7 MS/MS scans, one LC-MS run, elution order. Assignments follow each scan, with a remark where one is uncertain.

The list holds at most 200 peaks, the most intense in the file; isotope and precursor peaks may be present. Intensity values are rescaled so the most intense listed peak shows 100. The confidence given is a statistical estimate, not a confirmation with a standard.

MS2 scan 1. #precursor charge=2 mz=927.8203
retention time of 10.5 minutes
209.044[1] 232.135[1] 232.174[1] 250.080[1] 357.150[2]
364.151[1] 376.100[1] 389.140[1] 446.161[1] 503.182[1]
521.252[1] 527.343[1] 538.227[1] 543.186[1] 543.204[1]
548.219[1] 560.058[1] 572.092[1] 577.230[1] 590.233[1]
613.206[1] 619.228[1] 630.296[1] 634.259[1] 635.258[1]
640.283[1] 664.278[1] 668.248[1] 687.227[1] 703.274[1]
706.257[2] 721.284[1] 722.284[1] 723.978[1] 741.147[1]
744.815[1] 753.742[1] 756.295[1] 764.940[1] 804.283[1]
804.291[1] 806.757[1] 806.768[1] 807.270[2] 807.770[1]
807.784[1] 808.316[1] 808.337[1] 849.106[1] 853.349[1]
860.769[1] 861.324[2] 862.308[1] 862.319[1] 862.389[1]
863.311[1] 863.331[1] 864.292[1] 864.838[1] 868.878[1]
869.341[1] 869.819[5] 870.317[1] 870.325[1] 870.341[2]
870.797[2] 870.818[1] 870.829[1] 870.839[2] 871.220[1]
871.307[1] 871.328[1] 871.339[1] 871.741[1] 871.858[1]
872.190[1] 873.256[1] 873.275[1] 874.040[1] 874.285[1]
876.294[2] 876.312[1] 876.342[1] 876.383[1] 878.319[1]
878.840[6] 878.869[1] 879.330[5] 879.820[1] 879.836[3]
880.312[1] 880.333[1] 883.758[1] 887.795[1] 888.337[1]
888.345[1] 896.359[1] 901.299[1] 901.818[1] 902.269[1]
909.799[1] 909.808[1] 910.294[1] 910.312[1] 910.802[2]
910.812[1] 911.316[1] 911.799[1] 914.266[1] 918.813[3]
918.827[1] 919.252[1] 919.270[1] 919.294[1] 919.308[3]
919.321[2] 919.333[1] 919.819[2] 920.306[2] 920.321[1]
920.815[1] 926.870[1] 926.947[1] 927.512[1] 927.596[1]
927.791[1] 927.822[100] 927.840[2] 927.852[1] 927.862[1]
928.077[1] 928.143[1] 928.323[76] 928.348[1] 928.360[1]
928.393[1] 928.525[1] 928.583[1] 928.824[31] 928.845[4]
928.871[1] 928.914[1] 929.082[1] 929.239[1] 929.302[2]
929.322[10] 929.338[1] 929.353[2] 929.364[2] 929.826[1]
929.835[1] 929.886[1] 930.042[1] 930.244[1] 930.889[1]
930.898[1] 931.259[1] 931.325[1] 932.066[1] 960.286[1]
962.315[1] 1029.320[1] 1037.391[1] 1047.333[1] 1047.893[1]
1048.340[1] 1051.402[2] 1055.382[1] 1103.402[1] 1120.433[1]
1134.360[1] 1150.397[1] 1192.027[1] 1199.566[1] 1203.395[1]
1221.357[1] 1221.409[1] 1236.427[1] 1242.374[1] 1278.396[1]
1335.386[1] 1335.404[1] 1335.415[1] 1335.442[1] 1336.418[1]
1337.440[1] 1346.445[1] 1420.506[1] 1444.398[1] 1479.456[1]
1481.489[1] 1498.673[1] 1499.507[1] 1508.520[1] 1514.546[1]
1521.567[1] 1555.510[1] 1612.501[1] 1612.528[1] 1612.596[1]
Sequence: NQGGYGGSSSSS(ph)SY(ph)GSGR
P(correct): 25%
Runners-up: NQGGYGGSSSSSSY(ph)GS(ph)GR 20%; NQGGYGGSSSSS(ph)SYGS(ph)GR 20%; NQGGYGGSSSSSS(ph)YGS(ph)GR 10%; something else 25%
These differ only in where the modification sits.
What each peak is, taking the likeliest candidate: 357.150: b4 | 503.182: b5-NH3 | 577.230: b6 | 619.228: y5 | 634.259: b7 | 703.274: b8-H2O | 706.257: y6 | 721.284: b8 | 806.768: y16^2+ | 807.270: y16^2+ isotope | 807.770: y16^2+ 2nd isotope | 808.316: b9 | 862.308: y8-H3PO4 | 863.311: y8-H3PO4 isotope | 870.797: y17^2+ | 873.256: y7 | 878.319: b10-NH3 | 878.840: p-H3PO4^2+ | 918.813: p-H2O^2+ | 919.294: p-NH3^2+ | 927.822: p^2+ | 960.286: y8 | 1029.320: y9-H2O | 1047.333: y9 | 1048.340: y9 isotope | 1051.402: b12-H3PO4 | 1134.360: y10 | 1203.395: y11-H2O | 1221.357: y11 | 1236.427: b13 | 1278.396: y12 | 1335.442: y13 | 1479.456: b14 | 1481.489: y14-NH3 | 1514.546: y16-H3PO4 | 1555.510: y15 | 1612.528: y16

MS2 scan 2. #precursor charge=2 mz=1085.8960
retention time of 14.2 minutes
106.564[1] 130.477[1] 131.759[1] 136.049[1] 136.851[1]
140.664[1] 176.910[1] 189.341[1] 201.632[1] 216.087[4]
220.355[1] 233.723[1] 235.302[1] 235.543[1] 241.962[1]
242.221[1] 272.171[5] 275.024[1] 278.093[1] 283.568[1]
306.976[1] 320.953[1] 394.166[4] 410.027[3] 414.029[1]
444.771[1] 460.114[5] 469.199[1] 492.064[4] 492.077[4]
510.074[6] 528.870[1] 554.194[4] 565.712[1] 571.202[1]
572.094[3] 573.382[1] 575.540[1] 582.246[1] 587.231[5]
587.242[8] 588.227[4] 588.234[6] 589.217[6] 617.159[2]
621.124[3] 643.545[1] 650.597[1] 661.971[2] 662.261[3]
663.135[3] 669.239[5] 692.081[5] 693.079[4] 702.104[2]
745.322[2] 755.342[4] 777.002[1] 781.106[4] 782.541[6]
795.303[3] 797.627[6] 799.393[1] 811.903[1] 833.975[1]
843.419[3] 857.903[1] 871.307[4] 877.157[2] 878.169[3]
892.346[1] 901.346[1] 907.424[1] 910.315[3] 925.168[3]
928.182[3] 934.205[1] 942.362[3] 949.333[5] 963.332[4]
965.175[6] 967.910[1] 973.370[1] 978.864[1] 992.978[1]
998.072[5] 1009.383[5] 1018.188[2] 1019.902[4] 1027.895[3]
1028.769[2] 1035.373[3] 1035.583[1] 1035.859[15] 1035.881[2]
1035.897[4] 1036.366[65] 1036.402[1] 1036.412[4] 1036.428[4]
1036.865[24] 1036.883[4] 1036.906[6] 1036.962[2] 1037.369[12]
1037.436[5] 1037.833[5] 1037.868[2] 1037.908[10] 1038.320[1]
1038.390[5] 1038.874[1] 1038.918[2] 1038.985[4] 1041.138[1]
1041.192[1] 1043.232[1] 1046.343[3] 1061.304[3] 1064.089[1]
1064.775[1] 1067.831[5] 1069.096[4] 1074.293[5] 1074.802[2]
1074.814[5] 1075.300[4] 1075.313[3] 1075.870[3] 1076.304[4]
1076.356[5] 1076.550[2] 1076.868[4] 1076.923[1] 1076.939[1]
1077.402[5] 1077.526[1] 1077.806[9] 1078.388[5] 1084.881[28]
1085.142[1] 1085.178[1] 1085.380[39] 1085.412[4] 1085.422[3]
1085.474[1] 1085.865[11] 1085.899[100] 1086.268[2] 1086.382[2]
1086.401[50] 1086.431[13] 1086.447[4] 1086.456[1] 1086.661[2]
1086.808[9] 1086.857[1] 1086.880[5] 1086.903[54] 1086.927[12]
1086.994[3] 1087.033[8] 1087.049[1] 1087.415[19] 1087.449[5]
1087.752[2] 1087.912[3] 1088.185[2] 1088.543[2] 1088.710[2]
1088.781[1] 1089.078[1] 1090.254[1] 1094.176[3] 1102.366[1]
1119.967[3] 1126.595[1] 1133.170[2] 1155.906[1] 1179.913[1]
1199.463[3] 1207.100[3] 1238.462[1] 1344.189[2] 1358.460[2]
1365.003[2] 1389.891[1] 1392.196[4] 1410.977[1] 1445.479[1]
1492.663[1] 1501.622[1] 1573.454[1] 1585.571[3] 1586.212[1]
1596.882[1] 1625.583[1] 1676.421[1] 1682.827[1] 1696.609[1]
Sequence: EQEAEPEEQEEDSSS(ph)DPR
P(correct): 70%
Runners-up: EQEAEPEEQEEDS(ph)SSDPR 10%; EQEAEPEEQEEDSS(ph)SDPR 10%
These differ only in where the modification sits.
What each peak is, taking the likeliest candidate: 272.171: y2 | 554.194: y4 | 587.231: b5 | 795.303: b7-H2O | 942.362: b8 | 1036.906: p-H3PO4^2+ | 1085.899: p^2+ | 1086.401: p^2+ isotope | 1199.463: b10 | 1358.460: y11

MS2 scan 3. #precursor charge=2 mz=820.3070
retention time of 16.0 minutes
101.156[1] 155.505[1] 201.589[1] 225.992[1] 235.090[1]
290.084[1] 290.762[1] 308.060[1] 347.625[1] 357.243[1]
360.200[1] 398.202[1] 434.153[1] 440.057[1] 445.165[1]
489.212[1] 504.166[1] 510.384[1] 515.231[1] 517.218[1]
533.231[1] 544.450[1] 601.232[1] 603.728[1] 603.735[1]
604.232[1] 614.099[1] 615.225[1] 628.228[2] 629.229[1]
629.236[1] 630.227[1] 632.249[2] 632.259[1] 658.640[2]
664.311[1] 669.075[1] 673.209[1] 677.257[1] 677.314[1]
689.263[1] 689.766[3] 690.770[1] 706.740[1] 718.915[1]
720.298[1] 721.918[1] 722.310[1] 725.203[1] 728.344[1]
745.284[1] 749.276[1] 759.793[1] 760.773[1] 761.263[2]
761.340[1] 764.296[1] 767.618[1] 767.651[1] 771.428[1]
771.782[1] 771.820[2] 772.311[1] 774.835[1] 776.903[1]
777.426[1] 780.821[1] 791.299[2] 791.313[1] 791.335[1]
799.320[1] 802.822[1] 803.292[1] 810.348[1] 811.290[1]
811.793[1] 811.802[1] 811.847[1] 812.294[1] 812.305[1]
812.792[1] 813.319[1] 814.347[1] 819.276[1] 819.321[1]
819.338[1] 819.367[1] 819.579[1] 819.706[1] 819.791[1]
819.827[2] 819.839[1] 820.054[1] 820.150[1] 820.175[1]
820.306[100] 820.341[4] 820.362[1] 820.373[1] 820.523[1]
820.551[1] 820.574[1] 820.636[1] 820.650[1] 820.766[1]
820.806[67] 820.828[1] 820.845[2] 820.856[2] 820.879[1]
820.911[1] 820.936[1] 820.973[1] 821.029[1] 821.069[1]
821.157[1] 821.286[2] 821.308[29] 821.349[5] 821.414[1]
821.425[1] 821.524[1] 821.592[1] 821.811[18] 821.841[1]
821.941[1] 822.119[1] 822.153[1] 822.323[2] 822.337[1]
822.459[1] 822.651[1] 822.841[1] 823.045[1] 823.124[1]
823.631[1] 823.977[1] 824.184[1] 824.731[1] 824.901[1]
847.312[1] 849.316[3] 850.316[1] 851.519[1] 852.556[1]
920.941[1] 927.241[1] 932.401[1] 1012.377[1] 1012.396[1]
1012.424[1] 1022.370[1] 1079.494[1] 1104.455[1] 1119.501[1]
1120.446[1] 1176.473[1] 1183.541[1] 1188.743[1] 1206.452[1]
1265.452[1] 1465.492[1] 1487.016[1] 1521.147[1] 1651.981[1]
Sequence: MMNGGHYTY(ph)SENR
P(correct): 95%
Mass error: +2.3 ppm
What each peak is: 235.090: a2 | 434.153: b4 | 603.735: y9^2+ | 604.232: y9^2+ isotope | 628.228: b6 | 629.229: b6 isotope | 629.236: b6 isotope | 630.227: b6 2nd isotope | 632.249: y10^2+ | 689.263: y11^2+ | 791.299: b7 | 811.290: p-H2O^2+ | 811.793: p-NH3^2+ | 812.294: p-NH3^2+ isotope | 812.792: p-NH3^2+ 2nd isotope | 820.306: p^2+ | 849.316: y6 | 850.316: y6 isotope | 1012.377: y7 | 1206.452: y9 | 1465.492: b12

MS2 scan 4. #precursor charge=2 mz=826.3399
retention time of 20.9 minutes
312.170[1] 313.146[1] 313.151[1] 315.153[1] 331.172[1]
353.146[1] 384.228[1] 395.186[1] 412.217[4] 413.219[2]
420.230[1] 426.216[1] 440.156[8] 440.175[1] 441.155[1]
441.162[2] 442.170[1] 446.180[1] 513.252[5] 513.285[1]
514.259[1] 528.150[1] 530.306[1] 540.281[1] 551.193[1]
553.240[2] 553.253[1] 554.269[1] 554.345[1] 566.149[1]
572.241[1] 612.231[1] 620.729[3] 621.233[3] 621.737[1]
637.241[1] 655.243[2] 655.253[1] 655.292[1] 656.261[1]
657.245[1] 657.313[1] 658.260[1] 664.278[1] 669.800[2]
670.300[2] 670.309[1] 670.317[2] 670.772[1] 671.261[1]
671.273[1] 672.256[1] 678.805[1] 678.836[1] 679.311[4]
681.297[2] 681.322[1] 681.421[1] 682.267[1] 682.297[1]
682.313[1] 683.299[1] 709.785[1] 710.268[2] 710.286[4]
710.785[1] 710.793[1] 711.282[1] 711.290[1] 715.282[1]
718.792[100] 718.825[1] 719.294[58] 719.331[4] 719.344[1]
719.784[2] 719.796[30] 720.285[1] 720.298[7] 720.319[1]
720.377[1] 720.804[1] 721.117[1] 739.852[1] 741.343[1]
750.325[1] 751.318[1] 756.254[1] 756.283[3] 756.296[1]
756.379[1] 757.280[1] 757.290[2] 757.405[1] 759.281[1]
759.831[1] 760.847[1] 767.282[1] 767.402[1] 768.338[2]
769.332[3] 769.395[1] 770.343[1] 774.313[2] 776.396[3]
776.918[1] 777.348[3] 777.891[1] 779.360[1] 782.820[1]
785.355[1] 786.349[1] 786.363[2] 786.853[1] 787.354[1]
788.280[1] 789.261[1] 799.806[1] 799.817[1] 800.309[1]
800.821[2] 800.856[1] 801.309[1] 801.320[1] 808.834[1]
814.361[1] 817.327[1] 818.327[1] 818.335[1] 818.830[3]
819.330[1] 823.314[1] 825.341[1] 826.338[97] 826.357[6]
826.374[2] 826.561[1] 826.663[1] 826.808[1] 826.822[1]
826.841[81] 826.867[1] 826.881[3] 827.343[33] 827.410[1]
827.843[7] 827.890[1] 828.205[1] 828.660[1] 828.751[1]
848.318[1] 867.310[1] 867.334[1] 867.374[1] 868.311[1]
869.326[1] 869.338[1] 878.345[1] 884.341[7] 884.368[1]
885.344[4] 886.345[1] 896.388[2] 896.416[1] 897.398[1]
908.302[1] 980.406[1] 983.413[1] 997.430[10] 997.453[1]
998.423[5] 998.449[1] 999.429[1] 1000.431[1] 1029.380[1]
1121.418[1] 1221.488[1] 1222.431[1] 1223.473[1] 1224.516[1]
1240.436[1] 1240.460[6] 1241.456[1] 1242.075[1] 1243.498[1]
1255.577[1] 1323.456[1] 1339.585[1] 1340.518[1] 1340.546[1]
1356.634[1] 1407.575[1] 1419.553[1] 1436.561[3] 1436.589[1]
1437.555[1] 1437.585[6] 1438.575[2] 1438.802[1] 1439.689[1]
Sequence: SQPVY(ph)IQY(ph)SNHR
P(correct): 90%
Runners-up: SQPVY(ph)IQYS(ph)NHR 10%
These differ only in where the modification sits.
Mass error: +3.6 ppm
What each peak is, taking the likeliest candidate: 313.146: b3 | 395.186: b4-NH3 | 412.217: b4 | 413.219: b4 isotope | 426.216: y3 | 440.156: internal PVY(ph) | 441.155: internal PVY(ph) isotope | 441.162: internal PVY(ph) isotope | 513.252: y4 | 514.259: y4 isotope | 553.240: internal PVY(ph)I | 620.729: y8^2+ | 621.233: y8^2+ isotope | 621.737: y8^2+ 2nd isotope | 637.241: b5-H2O | 655.253: b5 | 656.261: b5 isotope | 681.297: internal PVY(ph)IQ | 709.785: y10-H2O^2+ | 710.286: y10-NH3^2+ | 710.785: y10-NH3^2+ isotope | 710.793: y10-NH3^2+ isotope | 711.282: y10-NH3^2+ 2nd isotope | 711.290: y10-NH3^2+ 2nd isotope | 718.792: y10^2+ | 719.294: y10^2+ isotope | 750.325: b6-H2O | 751.318: b6-NH3 | 756.283: y5 | 757.280: y5 isotope | 768.338: b6 | 774.313: y11-NH3^2+ | 777.348: p-H3PO4^2+ | 782.820: y11^2+ | 817.327: p-H2O^2+ | 826.338: p^2+ | 867.310: y6-NH3 | 868.311: y6-NH3 isotope | 884.341: y6 | 885.344: y6 isotope | 886.345: y6 2nd isotope | 896.388: b7 | 897.398: b7 isotope | 980.406: y7-NH3 | 997.430: y7 | 1121.418: b8-H2O | 1222.431: y8-H2O | 1240.460: y8 | 1241.456: y8 isotope | 1323.456: b10-NH3 | 1340.518: b10 | 1419.553: y10-NH3 | 1436.561: y10 | 1437.555: y10 isotope

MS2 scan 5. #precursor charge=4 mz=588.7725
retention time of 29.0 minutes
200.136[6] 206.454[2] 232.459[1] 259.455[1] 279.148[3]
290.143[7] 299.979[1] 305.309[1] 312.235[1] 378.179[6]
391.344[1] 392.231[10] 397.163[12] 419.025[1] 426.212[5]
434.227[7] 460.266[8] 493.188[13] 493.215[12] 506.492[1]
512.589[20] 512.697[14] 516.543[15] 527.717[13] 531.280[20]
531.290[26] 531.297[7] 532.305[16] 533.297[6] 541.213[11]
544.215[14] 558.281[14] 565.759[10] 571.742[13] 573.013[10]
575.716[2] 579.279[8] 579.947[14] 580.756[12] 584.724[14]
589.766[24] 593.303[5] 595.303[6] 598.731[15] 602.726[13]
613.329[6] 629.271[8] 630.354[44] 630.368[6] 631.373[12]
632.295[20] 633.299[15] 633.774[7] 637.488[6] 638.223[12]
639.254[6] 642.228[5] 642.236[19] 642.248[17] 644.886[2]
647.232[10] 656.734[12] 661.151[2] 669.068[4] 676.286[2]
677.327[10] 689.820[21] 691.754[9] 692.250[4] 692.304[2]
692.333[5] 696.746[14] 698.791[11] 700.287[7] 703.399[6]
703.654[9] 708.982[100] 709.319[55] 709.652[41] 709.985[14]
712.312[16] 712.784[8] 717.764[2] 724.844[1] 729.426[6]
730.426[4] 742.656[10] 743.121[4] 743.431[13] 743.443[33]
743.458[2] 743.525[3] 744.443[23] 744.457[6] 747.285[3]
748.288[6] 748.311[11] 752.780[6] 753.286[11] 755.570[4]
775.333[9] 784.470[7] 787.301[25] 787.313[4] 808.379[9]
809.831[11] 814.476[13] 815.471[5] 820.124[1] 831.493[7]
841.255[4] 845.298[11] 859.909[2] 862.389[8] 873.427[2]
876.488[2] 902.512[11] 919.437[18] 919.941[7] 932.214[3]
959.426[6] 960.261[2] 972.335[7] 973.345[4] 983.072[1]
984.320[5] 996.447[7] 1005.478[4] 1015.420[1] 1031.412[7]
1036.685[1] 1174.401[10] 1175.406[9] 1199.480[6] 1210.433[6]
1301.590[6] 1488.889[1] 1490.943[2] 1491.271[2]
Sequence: NIDDGTSDRPY(ph)SHALVAGIDR
P(correct): 85%
Runners-up: something else 15%
Mass error: +2.8 ppm
What each peak is: 200.136: a2 | 290.143: y2 | 527.717: b10-NH3^2+ | 531.290: y5 | 613.329: y6-NH3 | 630.354: y6 | 632.295: y17^3+ | 689.820: y12^2+ | 708.982: y19^3+ | 709.319: y19^3+ isotope | 709.652: y19^3+ 2nd isotope | 709.985: y19^3+ 3rd isotope | 743.443: y7 | 744.443: y7 isotope | 814.476: y8 | 859.909: y15-H2O^2+ | 919.437: y16^2+ | 919.941: y16^2+ isotope | 996.447: y18-H2O^2+

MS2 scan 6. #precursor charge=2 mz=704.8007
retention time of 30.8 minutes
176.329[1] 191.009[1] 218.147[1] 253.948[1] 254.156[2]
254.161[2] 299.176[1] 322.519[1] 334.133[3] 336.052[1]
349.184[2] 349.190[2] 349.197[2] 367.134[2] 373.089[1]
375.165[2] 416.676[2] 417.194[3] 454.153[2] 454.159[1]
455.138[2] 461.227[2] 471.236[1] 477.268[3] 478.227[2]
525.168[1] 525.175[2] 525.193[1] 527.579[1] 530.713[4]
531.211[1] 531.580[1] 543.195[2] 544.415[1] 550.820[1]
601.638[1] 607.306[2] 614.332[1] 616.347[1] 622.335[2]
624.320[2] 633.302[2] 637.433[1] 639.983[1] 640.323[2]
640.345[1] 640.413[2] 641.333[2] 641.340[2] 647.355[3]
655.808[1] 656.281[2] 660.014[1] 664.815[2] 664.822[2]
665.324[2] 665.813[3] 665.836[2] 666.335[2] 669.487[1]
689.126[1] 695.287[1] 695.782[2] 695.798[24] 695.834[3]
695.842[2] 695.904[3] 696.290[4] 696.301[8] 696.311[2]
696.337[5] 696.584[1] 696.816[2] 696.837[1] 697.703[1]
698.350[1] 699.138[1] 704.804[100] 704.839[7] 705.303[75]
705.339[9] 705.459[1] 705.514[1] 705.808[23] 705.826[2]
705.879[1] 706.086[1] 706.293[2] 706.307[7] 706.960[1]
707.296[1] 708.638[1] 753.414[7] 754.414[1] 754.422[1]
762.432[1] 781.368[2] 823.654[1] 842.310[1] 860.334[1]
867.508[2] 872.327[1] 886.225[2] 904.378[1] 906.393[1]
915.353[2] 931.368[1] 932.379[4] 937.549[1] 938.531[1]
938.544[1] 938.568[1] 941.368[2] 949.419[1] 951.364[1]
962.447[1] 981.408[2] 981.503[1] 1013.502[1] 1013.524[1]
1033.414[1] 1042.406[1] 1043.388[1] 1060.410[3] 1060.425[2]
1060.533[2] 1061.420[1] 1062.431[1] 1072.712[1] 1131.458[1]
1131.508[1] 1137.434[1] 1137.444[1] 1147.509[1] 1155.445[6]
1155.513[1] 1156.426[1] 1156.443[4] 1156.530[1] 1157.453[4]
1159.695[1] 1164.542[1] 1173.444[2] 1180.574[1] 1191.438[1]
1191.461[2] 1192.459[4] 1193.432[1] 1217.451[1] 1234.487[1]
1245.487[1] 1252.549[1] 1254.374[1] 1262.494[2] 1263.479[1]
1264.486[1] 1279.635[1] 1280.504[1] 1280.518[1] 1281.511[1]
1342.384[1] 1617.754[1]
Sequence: RPTDY(ph)FAEMAK
P(correct): 99%
Mass error: -1.8 ppm
What each peak is: 218.147: y2 | 254.161: b2 | 349.190: y3 | 478.227: y4 | 530.713: b8^2+ | 531.211: b8^2+ isotope | 655.808: p-H3PO4^2+ | 695.798: p-H2O^2+ | 696.290: p-NH3^2+ | 696.337: y6 | 704.804: p^2+ | 705.303: p^2+ isotope | 842.310: b6-H2O | 860.334: b6 | 931.368: b7 | 1042.406: b8-H2O | 1043.388: b8-NH3 | 1060.410: b8 | 1061.420: b8 isotope | 1062.431: b8 2nd isotope | 1137.434: y9-H2O | 1155.445: y9 | 1156.443: y9 isotope | 1157.453: y9 2nd isotope | 1173.444: b9-H2O | 1191.461: b9 | 1234.487: y10-H2O | 1262.494: b10

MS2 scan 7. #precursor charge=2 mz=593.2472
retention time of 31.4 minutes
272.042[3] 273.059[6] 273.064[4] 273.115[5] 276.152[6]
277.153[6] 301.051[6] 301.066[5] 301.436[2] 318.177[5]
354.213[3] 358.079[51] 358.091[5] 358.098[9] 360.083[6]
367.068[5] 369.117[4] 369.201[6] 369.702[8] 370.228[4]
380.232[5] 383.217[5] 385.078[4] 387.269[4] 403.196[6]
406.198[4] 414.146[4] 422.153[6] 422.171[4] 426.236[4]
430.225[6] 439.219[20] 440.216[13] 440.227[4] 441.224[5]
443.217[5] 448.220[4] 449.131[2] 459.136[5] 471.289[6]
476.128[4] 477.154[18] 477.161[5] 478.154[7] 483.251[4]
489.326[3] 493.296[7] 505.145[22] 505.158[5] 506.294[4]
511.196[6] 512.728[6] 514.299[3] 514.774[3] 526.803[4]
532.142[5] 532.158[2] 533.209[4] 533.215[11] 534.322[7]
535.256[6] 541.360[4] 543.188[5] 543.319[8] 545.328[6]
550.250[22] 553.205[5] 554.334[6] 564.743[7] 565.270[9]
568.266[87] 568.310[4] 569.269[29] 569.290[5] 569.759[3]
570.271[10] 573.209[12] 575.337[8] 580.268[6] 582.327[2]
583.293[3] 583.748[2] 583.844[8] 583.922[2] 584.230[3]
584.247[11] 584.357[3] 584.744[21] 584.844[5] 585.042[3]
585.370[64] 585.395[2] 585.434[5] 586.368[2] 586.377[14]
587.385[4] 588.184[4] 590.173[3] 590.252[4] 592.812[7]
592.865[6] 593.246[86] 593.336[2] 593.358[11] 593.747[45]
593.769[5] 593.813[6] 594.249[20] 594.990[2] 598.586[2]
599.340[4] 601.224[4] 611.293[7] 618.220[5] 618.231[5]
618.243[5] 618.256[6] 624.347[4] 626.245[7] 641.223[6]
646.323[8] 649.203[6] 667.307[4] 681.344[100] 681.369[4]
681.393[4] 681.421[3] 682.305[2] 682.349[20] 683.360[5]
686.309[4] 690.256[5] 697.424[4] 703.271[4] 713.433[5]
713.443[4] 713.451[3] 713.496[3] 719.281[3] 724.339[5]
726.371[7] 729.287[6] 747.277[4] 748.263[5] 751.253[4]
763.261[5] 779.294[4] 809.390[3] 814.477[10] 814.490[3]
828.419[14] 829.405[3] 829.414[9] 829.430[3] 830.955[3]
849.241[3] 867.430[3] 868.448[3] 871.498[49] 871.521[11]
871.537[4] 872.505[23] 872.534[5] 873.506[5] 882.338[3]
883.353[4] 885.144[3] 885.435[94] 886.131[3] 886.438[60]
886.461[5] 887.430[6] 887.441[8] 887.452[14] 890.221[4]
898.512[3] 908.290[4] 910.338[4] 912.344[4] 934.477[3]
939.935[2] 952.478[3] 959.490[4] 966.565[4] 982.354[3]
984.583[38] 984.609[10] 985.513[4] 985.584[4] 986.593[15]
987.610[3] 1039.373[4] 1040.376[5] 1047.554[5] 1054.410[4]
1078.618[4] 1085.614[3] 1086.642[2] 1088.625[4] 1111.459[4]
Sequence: GY(ph)GFIEYEK
P(correct): 99%
Mass error: +0.6 ppm
What each peak is: 273.059: a2 | 276.152: y2 | 358.079: b3 | 406.198: y6-NH3^2+ | 422.153: internal EYE | 439.219: y3 | 443.217: y7^2+ | 477.154: a4 | 478.154: a4 isotope | 505.145: b4 | 550.250: y4-H2O | 564.743: y8^2+ | 568.266: y4 | 569.269: y4 isotope | 570.271: y4 2nd isotope | 584.247: p-H2O^2+ | 584.744: p-NH3^2+ | 593.246: p^2+ | 593.747: p^2+ isotope | 594.249: p^2+ 2nd isotope | 618.231: b5 | 681.344: y5 | 719.281: a6 | 747.277: b6 | 828.419: y6 | 829.414: y6 isotope | 867.430: y7-H2O | 882.338: a7 | 885.435: y7 | 886.438: y7 isotope | 887.441: y7 2nd isotope | 910.338: b7 | 1039.373: b8 | 1040.376: b8 isotope | 1111.459: y8-NH3
Probably co-isolated: VTLGTQPTVLR, charge 2, m/z 592.86; its peaks: 387.269: y3 | 585.370: y5 | 713.433: y6 | 814.477: y7 | 871.498: y8 | 984.583: y9

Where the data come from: Source organism: Homo sapiens. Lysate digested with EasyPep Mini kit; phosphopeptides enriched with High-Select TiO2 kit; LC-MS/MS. Conditions of this sample: strain: HEK293T; material: cell lysate; extract: TiO2 phosphopeptide enrichment. enzyme=trypsin.